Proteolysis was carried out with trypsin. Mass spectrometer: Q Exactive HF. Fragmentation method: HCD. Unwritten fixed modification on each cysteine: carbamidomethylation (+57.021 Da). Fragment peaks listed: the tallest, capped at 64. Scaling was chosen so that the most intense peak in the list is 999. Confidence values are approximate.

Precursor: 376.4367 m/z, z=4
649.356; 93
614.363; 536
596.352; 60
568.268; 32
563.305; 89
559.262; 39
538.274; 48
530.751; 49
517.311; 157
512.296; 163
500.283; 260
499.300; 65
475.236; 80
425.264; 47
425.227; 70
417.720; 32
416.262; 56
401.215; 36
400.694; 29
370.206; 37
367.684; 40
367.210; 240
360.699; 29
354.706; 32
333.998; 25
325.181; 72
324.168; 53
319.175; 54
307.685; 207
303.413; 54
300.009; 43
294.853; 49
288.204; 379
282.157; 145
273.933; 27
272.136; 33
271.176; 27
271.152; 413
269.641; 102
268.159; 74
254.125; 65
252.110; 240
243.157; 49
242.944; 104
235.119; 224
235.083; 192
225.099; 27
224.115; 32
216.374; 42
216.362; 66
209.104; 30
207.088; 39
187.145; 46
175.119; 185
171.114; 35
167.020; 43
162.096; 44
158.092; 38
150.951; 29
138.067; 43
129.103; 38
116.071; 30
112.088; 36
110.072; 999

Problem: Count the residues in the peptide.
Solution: 13 amino acid residues.

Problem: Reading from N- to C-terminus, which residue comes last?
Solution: R = arginine.

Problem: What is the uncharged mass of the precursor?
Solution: Neutral mass = 4 × (m/z − 1.00728) = 1501.718 Da.

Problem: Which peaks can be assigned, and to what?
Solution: 110.072 = immonium H, 271.152 = b2, 288.204 = y2, 175.119 = y1, 512.296 = y4, 649.356 = y5, 475.236 = y8 2+, 325.181 = y5 2+, 425.227 = b4, 254.125 = b2-NH3, 243.157 = a2, 530.751 = y9-H2O 2+, 425.264 = y3, 207.088 = int HS-H2O, 559.262 = y10-H2O 2+, 158.092 = y1-NH3, 112.088 = immonium R-NH3, 568.268 = y10 2+, 417.720 = y7 2+, 209.104 = int AH, 360.699 = y6 2+, 271.176 = y2-NH3, 225.099 = int HS

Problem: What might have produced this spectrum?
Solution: RNPGEDNAHSHLR (confident, 99%)

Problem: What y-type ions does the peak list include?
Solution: y1, y2, y3, y4, y5, y6, y7, y8 and y10.